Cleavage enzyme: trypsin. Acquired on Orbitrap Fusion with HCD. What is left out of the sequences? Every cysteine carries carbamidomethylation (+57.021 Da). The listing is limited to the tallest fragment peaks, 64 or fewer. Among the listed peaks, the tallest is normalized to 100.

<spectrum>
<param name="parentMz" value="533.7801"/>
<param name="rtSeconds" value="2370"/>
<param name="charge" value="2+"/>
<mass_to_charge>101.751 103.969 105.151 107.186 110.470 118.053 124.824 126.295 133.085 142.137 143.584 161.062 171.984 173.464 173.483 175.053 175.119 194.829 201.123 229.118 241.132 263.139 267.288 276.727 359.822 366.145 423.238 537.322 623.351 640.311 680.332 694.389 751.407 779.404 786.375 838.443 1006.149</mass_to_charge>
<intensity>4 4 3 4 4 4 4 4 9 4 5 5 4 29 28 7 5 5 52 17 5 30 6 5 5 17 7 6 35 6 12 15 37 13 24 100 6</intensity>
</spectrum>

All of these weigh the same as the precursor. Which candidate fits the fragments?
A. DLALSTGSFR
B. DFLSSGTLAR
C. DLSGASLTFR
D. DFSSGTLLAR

C
Count the b and y ions that match: 3 for A, 1 for B, 7 for C and 1 for D.

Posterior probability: 0.99
What each peak is:
mz,ion
838.443,y8+
201.123,a2+
751.407,y7+
623.351,y5+
229.118,b2+
694.389,y6+
423.238,y3+
175.119,y1+